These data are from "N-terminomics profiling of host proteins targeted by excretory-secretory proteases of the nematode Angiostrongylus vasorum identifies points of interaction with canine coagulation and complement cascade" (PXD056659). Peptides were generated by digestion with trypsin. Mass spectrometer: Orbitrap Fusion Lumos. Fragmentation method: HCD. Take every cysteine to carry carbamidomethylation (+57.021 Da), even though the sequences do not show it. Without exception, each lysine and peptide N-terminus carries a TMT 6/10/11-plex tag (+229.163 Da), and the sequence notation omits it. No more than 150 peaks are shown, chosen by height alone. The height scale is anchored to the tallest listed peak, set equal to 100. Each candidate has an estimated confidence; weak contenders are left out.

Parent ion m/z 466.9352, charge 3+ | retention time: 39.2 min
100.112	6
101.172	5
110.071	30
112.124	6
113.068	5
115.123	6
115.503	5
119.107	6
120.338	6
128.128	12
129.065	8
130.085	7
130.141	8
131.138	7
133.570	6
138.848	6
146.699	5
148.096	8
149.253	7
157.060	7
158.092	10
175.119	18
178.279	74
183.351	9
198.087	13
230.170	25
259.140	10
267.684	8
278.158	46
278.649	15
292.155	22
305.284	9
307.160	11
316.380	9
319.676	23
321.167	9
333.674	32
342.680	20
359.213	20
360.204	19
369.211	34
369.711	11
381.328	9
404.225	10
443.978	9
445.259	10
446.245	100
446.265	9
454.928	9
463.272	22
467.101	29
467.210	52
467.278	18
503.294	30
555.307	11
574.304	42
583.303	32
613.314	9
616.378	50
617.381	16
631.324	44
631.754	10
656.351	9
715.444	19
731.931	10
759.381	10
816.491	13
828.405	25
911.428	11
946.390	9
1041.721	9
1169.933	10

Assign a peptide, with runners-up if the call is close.
TDHTVLVQTR [99%]

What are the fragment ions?
175.119 is y(1) +R; 404.225 is y(3) +QT; 503.294 is y(4) +V; 616.378 is y(5) +L; 715.444 is y(6) +V; 816.491 is y(7) +T; 446.245 is b(2) +TD; 583.303 is b(3) +H; 292.155 is b(3)²⁺; 342.680 is b(4)²⁺ +T; 158.092 is y(1)-NH3; 259.140 is y(2)-NH3; 333.674 is b(4)-H2O²⁺; 555.307 is a(3); 110.071 is immonium H; 230.170 is intact tag; 128.128 is reporter; 130.141 is reporter; 131.138 is reporter; 617.381 is y(5)+i

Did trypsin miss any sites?
Zero missed sites.

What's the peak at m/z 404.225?
Identity of m/z 404.225: y(3) - the last 3 residues (QTR), charge 1+.

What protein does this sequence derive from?
Fibronectin (FN1, Q28275, Canis lupus), residues 379 to 388 (not unique: other genes encoding it, 1).

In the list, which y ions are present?
y1, y3, y4, y5, y6 and y7.